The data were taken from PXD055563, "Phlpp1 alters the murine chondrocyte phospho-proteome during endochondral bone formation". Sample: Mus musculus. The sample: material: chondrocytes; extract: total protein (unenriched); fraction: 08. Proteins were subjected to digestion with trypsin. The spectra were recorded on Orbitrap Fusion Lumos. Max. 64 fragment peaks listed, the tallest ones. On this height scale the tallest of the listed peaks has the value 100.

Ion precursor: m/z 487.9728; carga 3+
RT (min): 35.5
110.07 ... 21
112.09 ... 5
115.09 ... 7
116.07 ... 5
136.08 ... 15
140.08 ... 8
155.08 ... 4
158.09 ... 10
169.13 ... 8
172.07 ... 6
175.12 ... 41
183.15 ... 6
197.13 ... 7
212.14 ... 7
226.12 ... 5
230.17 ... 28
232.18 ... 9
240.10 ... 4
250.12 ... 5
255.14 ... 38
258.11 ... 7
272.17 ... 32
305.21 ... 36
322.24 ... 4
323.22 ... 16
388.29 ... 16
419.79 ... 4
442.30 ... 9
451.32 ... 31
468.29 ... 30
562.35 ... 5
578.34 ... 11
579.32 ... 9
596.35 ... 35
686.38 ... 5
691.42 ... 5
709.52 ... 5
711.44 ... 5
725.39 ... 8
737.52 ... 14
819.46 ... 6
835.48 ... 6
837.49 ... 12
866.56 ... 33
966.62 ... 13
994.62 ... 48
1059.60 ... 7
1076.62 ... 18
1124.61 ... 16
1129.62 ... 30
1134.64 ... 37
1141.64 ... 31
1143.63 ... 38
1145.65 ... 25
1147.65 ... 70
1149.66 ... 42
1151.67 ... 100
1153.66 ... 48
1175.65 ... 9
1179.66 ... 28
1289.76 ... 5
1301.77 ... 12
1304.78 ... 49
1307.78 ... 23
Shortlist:
  [TMTpro]-K[TMTpro]EQPVPR	high, 99%
Modified residues: a TMTpro tag on the N-terminus and a TMTpro tag on K1 | Monoisotopic mass: 1460.8960 Da | Precursor mass error: +0.4 ppm | Share of listed intensity explained: 29% | Bond coverage: 5 of 6 | From protein: Treacle protein (Tcof1, O08784) | Protein positions: 1205-1211 | Precursor neutral mass: 1460.897 Da | Order not shown by the fragments: P4-V5
Fragment ions:
y1 175.12
y2 272.17
y4 468.29
y5 596.35
y6 725.39
b1 737.52
b2 866.56
b3 994.62
y1-NH3 158.09
y2-NH3 255.14
y5-NH3 579.32
a1 709.52
a3 966.62
immonium R-NH3 112.09
cleaved tag 305.21